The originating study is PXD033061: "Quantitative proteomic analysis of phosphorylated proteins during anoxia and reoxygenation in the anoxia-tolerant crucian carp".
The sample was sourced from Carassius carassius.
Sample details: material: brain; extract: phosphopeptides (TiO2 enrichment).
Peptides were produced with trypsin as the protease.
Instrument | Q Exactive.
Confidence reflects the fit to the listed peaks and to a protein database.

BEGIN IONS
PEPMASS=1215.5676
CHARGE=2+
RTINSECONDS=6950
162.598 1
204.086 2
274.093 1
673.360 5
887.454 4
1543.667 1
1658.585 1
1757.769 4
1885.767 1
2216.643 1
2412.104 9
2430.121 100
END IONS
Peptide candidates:
  (pyro)-QEAENNLNTFRQDVDEAALNR - low
Precursor neutral mass: 2429.121 Da
Ions assigned: 673.360 is y6; 887.454 is y8; 1543.667 is b13; 1757.769 is b15; 2430.121 is prec